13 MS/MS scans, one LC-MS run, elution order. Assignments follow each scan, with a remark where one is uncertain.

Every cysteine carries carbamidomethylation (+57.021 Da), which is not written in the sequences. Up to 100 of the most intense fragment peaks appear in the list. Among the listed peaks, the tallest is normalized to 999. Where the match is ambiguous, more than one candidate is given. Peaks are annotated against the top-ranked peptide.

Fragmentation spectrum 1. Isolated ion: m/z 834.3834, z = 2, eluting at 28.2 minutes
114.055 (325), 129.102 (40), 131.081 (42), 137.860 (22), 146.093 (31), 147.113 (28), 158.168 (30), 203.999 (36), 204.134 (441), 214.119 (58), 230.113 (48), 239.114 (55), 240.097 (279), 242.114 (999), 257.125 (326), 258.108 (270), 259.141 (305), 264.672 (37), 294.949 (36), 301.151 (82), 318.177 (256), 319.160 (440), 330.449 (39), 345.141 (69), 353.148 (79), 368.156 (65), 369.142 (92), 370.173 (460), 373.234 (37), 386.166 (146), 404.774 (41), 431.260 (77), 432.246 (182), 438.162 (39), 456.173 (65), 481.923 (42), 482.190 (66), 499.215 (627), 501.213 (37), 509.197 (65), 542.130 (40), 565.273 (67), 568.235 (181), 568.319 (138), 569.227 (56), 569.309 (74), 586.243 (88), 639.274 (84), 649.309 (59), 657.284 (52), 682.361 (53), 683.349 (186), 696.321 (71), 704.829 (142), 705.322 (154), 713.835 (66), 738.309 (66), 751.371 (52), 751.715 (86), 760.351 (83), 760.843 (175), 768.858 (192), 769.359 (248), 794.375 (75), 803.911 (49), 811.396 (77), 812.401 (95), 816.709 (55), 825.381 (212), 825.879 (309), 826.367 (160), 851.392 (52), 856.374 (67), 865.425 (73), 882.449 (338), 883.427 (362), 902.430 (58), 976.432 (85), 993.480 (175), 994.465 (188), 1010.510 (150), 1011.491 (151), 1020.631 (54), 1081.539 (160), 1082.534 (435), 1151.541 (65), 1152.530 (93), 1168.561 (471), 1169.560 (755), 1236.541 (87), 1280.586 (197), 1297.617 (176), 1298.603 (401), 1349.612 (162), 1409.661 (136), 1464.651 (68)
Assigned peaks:
ion	m/z
y1	147.113
y2	204.134
y3	318.177
y4	431.260
y5	568.319
y6	682.361
y7	811.396
y8	882.449
y9	1010.510
y10	1081.539
y11	1168.561
y12	1297.617
y12++	649.309
b13	1464.651
y1-H2O	129.102
y3-NH3	301.151
y7-NH3	794.375
y8-NH3	865.425
y9-NH3	993.480
y11-NH3	1151.541
y12-NH3	1280.586
y13-NH3++	704.829
y14-NH3++	768.858
b5-H2O	569.227
p-H2O++	825.381
p-NH3++	825.879
internal QES	345.141
internal QQE-H2O	368.156
internal QQE	386.166
y14-NH3++ isotope	769.359
Proposed peptide: [+43.0058]-AQQESAQAENHLNGK (confidence 90%)
Modifications: carbamylation on the N-terminus | Share of listed intensity explained: 31%

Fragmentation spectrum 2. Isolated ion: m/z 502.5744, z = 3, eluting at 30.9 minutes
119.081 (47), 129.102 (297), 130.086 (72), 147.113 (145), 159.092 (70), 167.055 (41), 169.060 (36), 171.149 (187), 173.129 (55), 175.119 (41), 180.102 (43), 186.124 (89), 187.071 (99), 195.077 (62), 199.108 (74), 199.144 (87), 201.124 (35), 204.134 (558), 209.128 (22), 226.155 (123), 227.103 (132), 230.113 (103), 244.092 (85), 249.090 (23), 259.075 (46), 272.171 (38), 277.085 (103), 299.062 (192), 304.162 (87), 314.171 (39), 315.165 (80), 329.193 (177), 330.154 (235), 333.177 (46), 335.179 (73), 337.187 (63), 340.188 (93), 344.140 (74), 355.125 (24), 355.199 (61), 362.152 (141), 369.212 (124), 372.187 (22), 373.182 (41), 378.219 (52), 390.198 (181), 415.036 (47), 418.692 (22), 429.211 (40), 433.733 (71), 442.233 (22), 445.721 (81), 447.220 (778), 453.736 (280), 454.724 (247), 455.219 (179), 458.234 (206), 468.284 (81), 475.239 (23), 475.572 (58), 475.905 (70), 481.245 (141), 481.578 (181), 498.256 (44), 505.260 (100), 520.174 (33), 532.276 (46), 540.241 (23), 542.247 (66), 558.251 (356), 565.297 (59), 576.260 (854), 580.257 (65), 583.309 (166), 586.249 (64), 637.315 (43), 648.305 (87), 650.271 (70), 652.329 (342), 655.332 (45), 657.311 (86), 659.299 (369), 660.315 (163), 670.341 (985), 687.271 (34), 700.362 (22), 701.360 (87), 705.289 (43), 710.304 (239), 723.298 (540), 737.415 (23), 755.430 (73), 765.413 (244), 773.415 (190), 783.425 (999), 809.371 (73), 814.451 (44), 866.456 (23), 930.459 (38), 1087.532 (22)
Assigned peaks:
ion	m/z
y1	147.113
y2	204.134
y3	333.177
y4	390.198
y5	447.220
y6	576.260
y7	723.298
y7++	362.152
y8++	418.692
b2	226.155
b3	355.199
b4	468.284
b5	583.309
b6	670.341
b7	783.425
b8	930.459
y1-H2O	129.102
y1-NH3	130.086
y2-H2O	186.124
y3-H2O	315.165
y4-H2O	372.187
y5-H2O	429.211
y6-H2O	558.251
y7-CH4SO	659.299
y7-H2O	705.289
y7-CH4SO++	330.154
y11-CH4SO	1087.532
b2-NH3	209.128
b3-H2O	337.187
b5-H2O	565.297
b6-H2O	652.329
b7-H2O	765.413
a7	755.430
p-CH4SO+++	481.245
internal EG-H2O	169.060
internal SL-CO	173.129
internal EG	187.071
internal PE-CO	199.108
internal SL	201.124
internal PE	227.103
internal EGG	244.092
internal M[+15.9949]E-CO	249.090
internal M[+15.9949]E-H2O	259.075
internal M[+15.9949]E	277.085
internal PEL	340.188
internal PELDS	542.247
internal PELDSL	655.332
p-CH4SO+++ isotope	481.578
Proposed peptide: KPELDSLM[+15.9949]EGGEGK (confidence 99%)
Modifications: oxidation on M8 | Share of listed intensity explained: 68%

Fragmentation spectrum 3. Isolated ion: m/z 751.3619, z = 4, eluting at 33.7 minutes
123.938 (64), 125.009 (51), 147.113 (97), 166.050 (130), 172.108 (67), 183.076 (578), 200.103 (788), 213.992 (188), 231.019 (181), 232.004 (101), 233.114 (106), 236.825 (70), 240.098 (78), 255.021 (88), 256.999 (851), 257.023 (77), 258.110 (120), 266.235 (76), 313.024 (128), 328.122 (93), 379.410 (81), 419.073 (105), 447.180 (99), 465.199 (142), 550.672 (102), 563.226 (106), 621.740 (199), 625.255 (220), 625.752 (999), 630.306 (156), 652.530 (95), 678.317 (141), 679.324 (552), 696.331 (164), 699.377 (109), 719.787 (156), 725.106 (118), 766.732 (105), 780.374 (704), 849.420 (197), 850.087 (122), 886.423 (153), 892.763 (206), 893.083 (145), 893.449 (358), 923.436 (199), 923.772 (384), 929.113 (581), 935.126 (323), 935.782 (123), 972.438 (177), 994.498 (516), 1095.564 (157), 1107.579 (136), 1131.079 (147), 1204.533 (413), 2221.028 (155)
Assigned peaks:
ion	m/z
y1	147.113
y7	679.324
y8	780.374
y9	893.449
y10	994.498
y11	1107.579
y25+++	849.420
y27+++	935.126
b2	200.103
b27+++	929.113
b2-NH3	183.076
a2	172.108
Proposed peptide: AQQESAQAENHLN[+0.9840]GKNSSLTLTGETSSAK (confidence 50%); alternatively AQQESAQAENHLNGKN[+0.9840]SSLTLTGETSSAK (confidence 10%); alternatively AQQESAQAEN[+0.9840]HLNGKNSSLTLTGETSSAK (confidence 10%); alternatively AQQ[+0.9840]ESAQAENHLNGKNSSLTLTGETSSAK (confidence 10%); alternatively another sequence or form (confidence 20%)
The site of the modification is ambiguous.

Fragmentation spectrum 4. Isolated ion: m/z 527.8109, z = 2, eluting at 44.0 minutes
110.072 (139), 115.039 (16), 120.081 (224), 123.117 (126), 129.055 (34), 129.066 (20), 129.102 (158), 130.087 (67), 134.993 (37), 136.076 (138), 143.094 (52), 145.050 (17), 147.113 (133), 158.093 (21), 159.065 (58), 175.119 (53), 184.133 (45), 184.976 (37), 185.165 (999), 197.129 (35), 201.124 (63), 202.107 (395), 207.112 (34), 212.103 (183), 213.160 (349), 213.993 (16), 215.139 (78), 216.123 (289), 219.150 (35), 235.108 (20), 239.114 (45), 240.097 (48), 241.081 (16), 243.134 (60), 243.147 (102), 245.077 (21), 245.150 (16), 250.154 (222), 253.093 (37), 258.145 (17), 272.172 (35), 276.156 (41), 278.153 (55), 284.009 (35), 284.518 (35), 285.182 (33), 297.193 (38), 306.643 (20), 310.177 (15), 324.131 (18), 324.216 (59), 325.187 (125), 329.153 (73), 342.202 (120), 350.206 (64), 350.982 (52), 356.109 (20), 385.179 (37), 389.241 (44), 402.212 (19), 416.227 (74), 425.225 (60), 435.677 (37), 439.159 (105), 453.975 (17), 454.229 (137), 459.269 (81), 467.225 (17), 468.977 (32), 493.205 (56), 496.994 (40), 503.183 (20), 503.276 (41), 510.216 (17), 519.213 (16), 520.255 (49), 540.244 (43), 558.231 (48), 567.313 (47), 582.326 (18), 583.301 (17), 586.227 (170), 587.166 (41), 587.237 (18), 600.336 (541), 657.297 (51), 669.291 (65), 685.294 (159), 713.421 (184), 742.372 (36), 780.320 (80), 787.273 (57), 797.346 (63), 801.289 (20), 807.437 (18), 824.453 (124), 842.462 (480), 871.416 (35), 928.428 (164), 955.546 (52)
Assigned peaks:
ion	m/z
y1	147.113
y2	276.156
y3	389.241
y5	600.336
y6	713.421
y7	842.462
y8	955.546
b2	213.160
b3	342.202
y1-H2O	129.102
y1-NH3	130.087
y2-H2O	258.145
y7-H2O	824.453
a2	185.165
internal LPN	325.187
internal ELPN	454.229
Proposed peptide: VIELPNIQ[+0.9840]K (confidence 99%)
Modifications: deamidation on Q8 | Share of listed intensity explained: 41%

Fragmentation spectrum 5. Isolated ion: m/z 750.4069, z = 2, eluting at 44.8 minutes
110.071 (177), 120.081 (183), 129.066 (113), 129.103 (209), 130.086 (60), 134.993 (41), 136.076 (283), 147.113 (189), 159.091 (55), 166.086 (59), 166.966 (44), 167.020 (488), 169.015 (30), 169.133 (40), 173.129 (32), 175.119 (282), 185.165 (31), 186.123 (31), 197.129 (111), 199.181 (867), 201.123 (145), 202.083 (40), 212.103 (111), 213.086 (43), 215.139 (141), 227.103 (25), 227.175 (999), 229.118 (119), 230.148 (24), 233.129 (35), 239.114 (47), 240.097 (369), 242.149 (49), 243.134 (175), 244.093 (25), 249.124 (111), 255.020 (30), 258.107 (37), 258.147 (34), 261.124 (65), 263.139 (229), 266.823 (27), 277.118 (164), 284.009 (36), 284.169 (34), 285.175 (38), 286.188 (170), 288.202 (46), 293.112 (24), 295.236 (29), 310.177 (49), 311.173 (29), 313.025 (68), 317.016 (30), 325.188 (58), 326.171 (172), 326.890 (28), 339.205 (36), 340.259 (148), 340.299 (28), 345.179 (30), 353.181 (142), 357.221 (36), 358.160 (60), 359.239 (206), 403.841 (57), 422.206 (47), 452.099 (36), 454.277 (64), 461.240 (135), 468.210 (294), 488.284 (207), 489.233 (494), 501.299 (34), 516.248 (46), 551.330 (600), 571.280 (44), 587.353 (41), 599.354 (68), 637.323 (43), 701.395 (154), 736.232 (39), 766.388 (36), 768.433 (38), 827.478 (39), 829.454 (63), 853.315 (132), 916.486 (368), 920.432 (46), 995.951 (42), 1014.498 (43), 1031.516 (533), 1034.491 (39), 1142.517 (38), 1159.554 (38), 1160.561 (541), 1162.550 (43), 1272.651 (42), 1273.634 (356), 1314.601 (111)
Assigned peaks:
ion	m/z
y1	175.119
y2	288.202
y3	359.239
y4	488.284
y5	587.353
y6	701.395
y7	829.454
y8	916.486
y9	1031.516
y10	1160.561
y11	1273.634
y11++	637.323
b2	227.175
b3	340.259
a2	199.181
internal LQ[+0.9840]D	358.160
Proposed peptide: LLLQ[+0.9840]DSQNVEALR (confidence 99%)
Modifications: deamidation on Q4 | Share of listed intensity explained: 38%

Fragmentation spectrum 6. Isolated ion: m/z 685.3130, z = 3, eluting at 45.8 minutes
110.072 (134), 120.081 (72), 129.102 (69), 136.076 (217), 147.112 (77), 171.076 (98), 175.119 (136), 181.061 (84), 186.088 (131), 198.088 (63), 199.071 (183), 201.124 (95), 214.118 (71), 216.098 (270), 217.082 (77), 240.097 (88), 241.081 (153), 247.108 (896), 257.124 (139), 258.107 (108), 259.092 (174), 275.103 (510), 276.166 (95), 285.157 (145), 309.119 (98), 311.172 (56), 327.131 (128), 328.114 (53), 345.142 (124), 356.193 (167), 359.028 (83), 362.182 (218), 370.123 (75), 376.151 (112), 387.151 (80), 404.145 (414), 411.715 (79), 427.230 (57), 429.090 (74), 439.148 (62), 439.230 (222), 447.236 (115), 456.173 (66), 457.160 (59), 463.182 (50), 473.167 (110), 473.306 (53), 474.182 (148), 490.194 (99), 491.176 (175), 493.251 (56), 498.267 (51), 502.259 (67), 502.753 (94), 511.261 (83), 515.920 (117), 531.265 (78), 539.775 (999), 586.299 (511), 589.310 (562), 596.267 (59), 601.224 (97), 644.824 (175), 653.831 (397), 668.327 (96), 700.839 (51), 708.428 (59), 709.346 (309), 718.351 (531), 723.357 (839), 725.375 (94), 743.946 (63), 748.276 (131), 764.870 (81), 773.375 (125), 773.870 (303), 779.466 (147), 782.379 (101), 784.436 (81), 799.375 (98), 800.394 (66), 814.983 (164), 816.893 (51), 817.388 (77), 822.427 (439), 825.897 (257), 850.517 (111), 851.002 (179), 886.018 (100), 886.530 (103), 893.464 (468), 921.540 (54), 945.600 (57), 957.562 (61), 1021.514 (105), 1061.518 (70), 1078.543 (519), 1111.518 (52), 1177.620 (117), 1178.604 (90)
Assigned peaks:
ion	m/z
y1	175.119
y2	276.166
y3	439.230
y4	586.299
y5	723.357
y5++	362.182
y6	822.427
y6++	411.715
y7	893.464
y7++	447.236
y8	1021.514
y8++	511.261
y9	1078.543
y9++	539.775
y10	1177.620
y10++	589.310
y11++	653.831
y12++	718.351
y13++	782.379
y14++	825.897
b2	275.103
b3	404.145
b4	491.176
b6	748.276
y8-H2O++	502.259
y8-NH3++	502.753
y9-NH3	1061.518
y9-NH3++	531.265
y11-H2O++	644.824
y12-H2O++	709.346
y13-H2O++	773.375
y13-NH3++	773.870
y14-H2O++	816.893
y14-NH3++	817.388
b4-H2O	473.167
b5-H2O	601.224
a2	247.108
a3	376.151
a4	463.182
internal GQ	186.088
internal SQ-H2O	198.088
internal ES-H2O	199.071
internal SQ	216.098
internal ES	217.082
internal QE-H2O	240.097
internal EE-H2O	241.081
internal GQA	257.124
internal QE	258.107
internal EE	259.092
internal VGQ	285.157
internal ESQ-H2O	327.131
internal ESQ	345.142
internal VGQA	356.193
internal QEE	387.151
internal ESQE	474.182
imm(H)	110.072
imm(F)	120.081
imm(Y)	136.076
Proposed peptide: [-17.0265]-QYESQEEVGQAVHFYTR (confidence 99%)
Modifications: cyclisation to pyroglutamate on the N-terminus | Share of listed intensity explained: 79%

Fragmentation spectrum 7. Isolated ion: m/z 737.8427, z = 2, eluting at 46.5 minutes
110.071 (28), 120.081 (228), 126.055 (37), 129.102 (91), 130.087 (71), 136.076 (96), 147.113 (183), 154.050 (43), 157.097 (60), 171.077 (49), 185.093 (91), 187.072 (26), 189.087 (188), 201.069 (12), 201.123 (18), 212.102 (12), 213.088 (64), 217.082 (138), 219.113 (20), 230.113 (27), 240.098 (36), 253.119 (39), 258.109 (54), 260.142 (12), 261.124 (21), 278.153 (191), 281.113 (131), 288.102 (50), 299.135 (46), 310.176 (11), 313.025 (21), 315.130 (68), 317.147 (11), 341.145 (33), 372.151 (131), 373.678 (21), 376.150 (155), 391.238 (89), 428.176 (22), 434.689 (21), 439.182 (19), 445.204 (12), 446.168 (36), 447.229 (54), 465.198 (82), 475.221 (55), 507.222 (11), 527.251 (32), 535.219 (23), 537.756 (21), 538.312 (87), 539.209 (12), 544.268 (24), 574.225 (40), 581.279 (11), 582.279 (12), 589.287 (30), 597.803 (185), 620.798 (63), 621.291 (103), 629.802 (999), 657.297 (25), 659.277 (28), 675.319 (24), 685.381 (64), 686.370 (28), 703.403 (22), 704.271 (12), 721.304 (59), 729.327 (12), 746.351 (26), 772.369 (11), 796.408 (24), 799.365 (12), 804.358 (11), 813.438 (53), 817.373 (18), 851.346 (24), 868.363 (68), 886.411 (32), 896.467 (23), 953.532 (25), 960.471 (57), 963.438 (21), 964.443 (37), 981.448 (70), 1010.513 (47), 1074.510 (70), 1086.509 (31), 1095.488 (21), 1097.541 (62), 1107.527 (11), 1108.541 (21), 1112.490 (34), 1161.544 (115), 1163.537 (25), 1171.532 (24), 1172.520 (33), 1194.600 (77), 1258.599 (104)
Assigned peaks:
ion	m/z
y1	147.113
y2	278.153
y3	391.238
y4	538.312
y5	685.381
y6	813.438
y7	960.471
y8	1074.510
y8++	537.756
y9	1161.544
y9++	581.279
y10	1258.599
y10++	629.802
b2	217.082
y1-H2O	129.102
y1-NH3	130.087
y2-H2O	260.142
y2-NH3	261.124
y6-NH3	796.408
y7-CH4SO	896.467
y8-CH4SO	1010.513
y9-CH4SO	1097.541
y10-CH4SO	1194.600
y10-CH4SO++	597.803
y10-H2O++	620.798
y10-NH3++	621.291
a2	189.087
p-NH3++	729.327
internal PS-CO	157.097
internal PS	185.093
internal PSN	299.135
internal EPSN	428.176
internal PSNM[+15.9949]	446.168
internal PSNM[+15.9949]Q	574.225
imm(F)	120.081
Proposed peptide: SEPSNM[+15.9949]QFFLMK (confidence 90%)
Modifications: oxidation on M6 | Share of listed intensity explained: 61%

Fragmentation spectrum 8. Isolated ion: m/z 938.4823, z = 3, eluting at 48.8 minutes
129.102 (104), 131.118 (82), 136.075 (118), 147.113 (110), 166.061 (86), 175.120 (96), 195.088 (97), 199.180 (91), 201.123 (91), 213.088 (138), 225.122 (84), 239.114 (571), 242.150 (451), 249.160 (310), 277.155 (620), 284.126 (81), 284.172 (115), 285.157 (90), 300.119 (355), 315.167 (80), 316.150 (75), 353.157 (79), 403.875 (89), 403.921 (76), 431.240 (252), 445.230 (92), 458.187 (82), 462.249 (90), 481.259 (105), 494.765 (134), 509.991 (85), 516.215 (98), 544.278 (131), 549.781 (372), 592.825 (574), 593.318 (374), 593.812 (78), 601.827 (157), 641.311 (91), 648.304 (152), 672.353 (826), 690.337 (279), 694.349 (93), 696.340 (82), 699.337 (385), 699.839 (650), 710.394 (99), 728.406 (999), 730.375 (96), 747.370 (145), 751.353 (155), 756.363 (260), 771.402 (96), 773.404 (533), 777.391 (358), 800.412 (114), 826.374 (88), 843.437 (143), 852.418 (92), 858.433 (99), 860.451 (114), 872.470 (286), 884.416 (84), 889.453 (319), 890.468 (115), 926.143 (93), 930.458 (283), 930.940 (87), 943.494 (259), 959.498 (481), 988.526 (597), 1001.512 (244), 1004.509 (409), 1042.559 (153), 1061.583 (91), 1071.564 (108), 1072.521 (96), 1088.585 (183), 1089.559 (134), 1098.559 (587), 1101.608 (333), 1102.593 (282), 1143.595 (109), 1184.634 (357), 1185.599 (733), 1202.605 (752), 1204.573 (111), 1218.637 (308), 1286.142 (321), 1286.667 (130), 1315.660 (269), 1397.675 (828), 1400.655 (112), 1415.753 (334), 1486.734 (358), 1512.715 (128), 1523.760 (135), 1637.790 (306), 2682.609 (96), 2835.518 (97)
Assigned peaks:
ion	m/z
y1	147.113
y2	284.172
y3	431.240
y6	728.406
y7	843.437
y8	930.458
y9	1001.512
y10	1098.559
y10++	549.781
y11	1185.599
y13	1397.675
y13++	699.337
y14++	756.363
y24++	1286.142
b2	242.150
b8	889.453
b8++	445.230
b9	988.526
b9++	494.765
b10	1101.608
b11++	601.827
b13	1415.753
y1-H2O	129.102
y6-H2O	710.394
y13-H2O++	690.337
b2-NH3	225.122
b11-H2O	1184.634
b11-H2O++	592.825
b11-NH3++	593.318
internal TV	201.123
internal PD	213.088
internal PDS	300.119
internal TVN	315.167
internal PHNL	462.249
y13++ isotope	699.839
Proposed peptide: LQPHNLADVLTVNPDSPASDPTVFHK isolated at M+1 (confidence 90%)
Modifications: none | Share of listed intensity explained: 48%

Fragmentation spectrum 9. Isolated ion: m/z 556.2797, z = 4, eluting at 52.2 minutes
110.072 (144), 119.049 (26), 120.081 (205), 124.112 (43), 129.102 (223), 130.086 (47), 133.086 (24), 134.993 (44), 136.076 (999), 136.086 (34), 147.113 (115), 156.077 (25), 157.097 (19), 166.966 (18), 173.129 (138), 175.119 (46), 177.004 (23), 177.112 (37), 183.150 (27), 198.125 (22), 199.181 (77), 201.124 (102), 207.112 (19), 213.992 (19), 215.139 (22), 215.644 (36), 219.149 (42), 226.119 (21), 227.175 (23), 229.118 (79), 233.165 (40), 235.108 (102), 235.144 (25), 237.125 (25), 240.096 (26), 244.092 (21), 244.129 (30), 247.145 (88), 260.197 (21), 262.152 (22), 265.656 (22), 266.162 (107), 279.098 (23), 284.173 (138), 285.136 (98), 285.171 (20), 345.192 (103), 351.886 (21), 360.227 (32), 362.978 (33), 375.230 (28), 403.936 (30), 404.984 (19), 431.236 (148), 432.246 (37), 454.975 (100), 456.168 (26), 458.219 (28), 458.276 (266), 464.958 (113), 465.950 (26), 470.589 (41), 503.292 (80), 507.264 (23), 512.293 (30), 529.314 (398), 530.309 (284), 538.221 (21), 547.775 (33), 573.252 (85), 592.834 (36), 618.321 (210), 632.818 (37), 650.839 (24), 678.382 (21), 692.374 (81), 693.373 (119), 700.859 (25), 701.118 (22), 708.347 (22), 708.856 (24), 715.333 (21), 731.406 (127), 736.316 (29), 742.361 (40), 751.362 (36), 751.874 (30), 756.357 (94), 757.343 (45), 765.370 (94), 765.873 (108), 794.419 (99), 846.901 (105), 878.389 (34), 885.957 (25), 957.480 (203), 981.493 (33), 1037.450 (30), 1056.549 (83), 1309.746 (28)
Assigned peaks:
ion	m/z
y1	147.113
y2	284.173
y3	431.236
y4	530.309
y4++	265.656
y6	794.419
y7	957.480
y8	1056.549
y9++	592.834
y17+++	708.347
b6	693.373
b13++	765.370
b14++	846.901
y1-H2O	129.102
y1-NH3	130.086
y2-H2O	266.162
b5-H2O	512.293
b13-H2O++	756.357
internal AY-CO	207.112
internal VF-CO	219.149
internal AY	235.108
internal DK	244.129
internal VF	247.145
internal YD	279.098
internal FH	285.136
internal VFI	360.227
imm(H)	110.072
imm(F)	120.081
imm(Y)	136.076
b13++ isotope	765.873
Proposed peptide: [+42.0106]-GVFIAYDDDKVYTYVFHK (confidence 90%)
Modifications: acetylation on the N-terminus | Share of listed intensity explained: 52%

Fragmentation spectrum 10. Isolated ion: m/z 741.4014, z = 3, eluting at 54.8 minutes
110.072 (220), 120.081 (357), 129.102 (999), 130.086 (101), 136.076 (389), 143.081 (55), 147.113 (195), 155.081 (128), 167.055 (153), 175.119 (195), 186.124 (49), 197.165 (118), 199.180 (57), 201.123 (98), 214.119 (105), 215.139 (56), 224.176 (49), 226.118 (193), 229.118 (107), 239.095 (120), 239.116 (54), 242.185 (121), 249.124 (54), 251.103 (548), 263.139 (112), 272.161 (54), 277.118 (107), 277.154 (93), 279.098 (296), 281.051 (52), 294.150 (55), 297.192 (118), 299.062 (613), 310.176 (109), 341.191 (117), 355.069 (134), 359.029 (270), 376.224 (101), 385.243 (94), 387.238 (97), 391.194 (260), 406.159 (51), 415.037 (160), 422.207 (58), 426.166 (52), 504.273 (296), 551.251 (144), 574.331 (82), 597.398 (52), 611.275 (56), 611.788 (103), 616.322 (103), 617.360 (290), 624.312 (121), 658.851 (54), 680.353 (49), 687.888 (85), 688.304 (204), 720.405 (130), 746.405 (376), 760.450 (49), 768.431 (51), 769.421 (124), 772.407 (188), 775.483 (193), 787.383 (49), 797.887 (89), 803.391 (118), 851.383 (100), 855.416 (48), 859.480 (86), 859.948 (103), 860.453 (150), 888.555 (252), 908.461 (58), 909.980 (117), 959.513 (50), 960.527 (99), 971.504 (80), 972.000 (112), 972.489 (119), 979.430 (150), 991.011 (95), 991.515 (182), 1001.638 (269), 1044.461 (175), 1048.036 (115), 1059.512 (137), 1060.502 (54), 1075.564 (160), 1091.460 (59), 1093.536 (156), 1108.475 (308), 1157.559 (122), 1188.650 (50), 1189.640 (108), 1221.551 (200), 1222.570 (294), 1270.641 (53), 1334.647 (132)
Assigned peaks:
ion	m/z
y1	147.113
y2	294.150
y3	422.207
y4	551.251
y5	688.304
y6	851.383
y7	979.430
y8	1108.475
y9	1221.551
y9++	611.275
y10	1334.647
y13++	803.391
y14++	859.948
y16++	991.011
b2	242.185
b7	775.483
b8	888.555
b9	1001.638
y1-H2O	129.102
y1-NH3	130.086
y2-NH3	277.118
y5-CH4SO	624.312
y8-NH3	1091.460
y9-CH4SO	1157.559
y10-CH4SO	1270.641
b2-H2O	224.176
b3-H2O	387.238
internal LSA	272.161
internal LYV	376.224
internal LSAL	385.243
imm(H)	110.072
imm(Y)	136.076
y14++ isotope	860.453
y16++ isotope	991.515
Proposed peptide: KLYVLSALLIEQYHEQM[+15.9949]K (confidence 99%)
Modifications: oxidation on M17 | Share of listed intensity explained: 38%

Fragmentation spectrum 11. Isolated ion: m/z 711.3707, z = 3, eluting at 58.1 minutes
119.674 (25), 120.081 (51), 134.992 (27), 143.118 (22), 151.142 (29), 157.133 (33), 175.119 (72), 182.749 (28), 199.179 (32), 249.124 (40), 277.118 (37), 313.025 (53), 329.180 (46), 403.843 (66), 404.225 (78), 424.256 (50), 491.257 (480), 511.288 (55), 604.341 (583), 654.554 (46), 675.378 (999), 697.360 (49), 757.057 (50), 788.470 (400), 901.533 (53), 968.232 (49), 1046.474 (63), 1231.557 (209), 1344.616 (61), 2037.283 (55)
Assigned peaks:
ion	m/z
y1	175.119
y3	404.225
y4	491.257
y5	604.341
y6	675.378
b4	329.180
b10	1046.474
b12	1231.557
b5-H2O	424.256
b6-H2O	511.288
b7-H2O	697.360
a2	143.118
Proposed peptide: GLGTLSWTDDGQLLALSTQR (confidence 90%)
Modifications: none | Share of listed intensity explained: 70%

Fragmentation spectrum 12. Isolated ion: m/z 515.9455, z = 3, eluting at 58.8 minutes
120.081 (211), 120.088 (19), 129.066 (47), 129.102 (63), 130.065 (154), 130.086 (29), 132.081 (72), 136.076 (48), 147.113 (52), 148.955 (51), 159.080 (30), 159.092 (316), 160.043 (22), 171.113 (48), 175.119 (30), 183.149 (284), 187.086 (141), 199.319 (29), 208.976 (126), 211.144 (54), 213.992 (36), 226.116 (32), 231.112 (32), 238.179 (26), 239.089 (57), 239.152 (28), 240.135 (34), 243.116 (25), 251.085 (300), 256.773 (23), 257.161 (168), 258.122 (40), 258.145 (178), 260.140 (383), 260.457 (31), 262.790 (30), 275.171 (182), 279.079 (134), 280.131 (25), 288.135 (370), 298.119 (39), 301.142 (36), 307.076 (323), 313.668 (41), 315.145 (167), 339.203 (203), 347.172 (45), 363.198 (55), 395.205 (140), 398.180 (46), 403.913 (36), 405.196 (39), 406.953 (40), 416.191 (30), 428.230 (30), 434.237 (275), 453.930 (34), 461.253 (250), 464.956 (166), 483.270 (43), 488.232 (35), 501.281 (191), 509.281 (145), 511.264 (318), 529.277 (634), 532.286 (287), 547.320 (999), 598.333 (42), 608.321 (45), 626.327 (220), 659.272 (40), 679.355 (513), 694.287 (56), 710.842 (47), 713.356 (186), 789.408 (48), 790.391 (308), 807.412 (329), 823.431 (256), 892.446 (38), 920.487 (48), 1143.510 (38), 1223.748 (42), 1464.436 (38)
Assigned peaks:
ion	m/z
y1	147.113
y2	275.171
y3	461.253
y4	532.286
y5	679.355
y6	807.412
y7	920.487
y8++	509.281
b2	288.135
b5	529.277
b6	626.327
y1-H2O	129.102
y1-NH3	130.086
y2-H2O	257.161
y2-NH3	258.145
y6-NH3	790.391
b5-H2O	511.264
b6-H2O	608.321
a2	260.140
a5	501.281
a6	598.333
internal GA	129.066
internal LG	171.113
internal PI-CO	183.149
internal PI	211.144
internal GAP	226.116
internal AW	258.122
internal WQ	315.145
internal PIQ	339.203
internal QFA	347.172
internal WLGA	428.230
imm(F)	120.081
imm(W)	159.092
Proposed peptide: TWLGAPIQFAWQK (confidence 99%)
Modifications: none | Share of listed intensity explained: 57%

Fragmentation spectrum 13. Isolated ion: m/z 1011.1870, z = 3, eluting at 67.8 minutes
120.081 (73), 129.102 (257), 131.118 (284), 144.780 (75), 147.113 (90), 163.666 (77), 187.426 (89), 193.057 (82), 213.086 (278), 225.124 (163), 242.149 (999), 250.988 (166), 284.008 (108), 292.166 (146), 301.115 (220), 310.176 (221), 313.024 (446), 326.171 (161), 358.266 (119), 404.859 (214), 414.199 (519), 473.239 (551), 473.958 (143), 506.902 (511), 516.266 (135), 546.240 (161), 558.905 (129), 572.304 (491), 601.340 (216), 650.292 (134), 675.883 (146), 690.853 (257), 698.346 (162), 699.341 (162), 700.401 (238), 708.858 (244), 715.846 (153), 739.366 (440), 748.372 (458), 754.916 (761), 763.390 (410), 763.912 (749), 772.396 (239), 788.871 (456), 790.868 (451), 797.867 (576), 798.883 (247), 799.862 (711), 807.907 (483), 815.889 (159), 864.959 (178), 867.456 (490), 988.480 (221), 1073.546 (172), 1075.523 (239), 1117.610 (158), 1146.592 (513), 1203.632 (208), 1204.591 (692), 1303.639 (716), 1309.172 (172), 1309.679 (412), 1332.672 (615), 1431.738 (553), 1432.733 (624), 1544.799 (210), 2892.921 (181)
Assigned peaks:
ion	m/z
y1	147.113
y2	310.176
y3	473.239
y4	572.304
y8	988.480
y9	1075.523
y10	1204.591
y11	1303.639
y12++	708.858
b8	867.456
b13++	715.846
b14++	772.396
b15++	807.907
y1-H2O	129.102
y2-H2O	292.166
y19-H2O++	1073.546
b14-H2O++	763.390
internal QGD	301.115
internal PDL	326.171
internal LQGD	414.199
imm(F)	120.081
Proposed peptide: KLQGDPDLPMSFTLAIVESDSTIVYYK isolated at M+1 (confidence 90%)
Modifications: none | Share of listed intensity explained: 32%

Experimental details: Species sampled: Homo sapiens. The protease here was trypsin. Fragmentation was carried out by HCD.